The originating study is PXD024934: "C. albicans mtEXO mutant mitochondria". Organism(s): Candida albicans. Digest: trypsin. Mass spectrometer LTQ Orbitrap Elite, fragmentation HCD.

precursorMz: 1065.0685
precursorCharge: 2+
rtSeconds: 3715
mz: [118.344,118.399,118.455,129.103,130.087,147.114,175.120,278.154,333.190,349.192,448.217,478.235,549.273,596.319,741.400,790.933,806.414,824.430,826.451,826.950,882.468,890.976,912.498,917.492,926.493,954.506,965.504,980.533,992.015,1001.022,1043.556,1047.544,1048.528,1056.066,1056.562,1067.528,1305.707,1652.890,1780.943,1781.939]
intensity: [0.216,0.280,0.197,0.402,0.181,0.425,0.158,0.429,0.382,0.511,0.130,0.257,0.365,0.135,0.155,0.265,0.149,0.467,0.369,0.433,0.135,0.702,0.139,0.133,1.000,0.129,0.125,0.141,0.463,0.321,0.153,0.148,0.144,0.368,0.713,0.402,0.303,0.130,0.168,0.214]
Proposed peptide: KAGTTHLDRPVFGTVAEAMK, high
Error: +5.9 ppm | Explained intensity: 78% | Cleavages seen: 12 of 19 | Source protein: Succinate--CoA ligase [ADP-forming] subunit alpha, mitochondrial (LSC1, Q5A8X6) | Position in protein: 65-84 | Measured neutral mass: 2128.122 Da | Order taken from the database: G3-H6, L7-D8, P10-F12, G13-T14
Assigned peaks: {"147.114": "y1", "278.154": "y2", "349.192": "y3", "478.235": "y4", "549.273": "y5", "806.414": "y8", "1305.707": "y12", "965.504": "y18++", "1001.022": "y19++", "596.319": "b6", "824.430": "b8", "980.533": "b9", "741.400": "b14++", "790.933": "b15++", "826.451": "b16++", "1780.943": "b17", "890.976": "b17++", "926.493": "b18++", "992.015": "b19++", "129.103": "y1-H2O", "130.087": "y1-NH3", "882.468": "b17-NH3++", "917.492": "b18-H2O++", "1056.066": "parent-H2O++", "1056.562": "parent-NH3++", "826.950": "b16++ isotope", "1781.939": "b17 isotope"}